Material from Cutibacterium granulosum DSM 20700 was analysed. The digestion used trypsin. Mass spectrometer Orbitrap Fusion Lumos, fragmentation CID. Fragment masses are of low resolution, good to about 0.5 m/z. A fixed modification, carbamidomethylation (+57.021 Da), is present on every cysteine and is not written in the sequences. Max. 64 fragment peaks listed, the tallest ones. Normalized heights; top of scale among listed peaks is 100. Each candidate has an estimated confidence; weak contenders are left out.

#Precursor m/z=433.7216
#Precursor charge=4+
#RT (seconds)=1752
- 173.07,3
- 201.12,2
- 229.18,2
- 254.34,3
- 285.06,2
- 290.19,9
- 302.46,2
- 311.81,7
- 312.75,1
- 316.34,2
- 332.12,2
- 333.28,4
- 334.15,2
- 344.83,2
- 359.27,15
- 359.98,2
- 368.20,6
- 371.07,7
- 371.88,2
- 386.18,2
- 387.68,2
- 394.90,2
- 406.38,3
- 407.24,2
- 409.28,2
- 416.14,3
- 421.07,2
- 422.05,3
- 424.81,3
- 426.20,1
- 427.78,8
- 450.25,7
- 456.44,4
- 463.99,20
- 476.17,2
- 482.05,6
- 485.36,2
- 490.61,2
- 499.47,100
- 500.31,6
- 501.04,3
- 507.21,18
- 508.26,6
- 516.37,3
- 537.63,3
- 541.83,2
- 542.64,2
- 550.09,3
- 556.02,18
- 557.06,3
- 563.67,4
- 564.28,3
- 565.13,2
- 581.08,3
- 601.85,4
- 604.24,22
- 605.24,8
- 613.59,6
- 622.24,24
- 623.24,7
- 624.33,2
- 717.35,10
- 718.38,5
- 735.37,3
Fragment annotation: y2 +DR at 290.19, y3 +C at 450.25, y4 +G at 507.21, y5 +D at 622.24, y6 +L at 735.37, b8^2 at 463.99, b9^2 +A at 499.47, b10^2 +L at 556.02, y6-H2O at 717.35, y5-H2O or b11-H2O^2 at 604.24, y4 isotope at 508.26, y5 isotope at 623.24
Match: RAIHTAYLALDGCDR, 0.99
Mods: only the fixed ones | Calculated monoisotopic mass: 1730.8522 Da | Error: +2.9 ppm | Matched intensity: 58% | Residues whose order the peaks leave open: R1-L8, D14-R15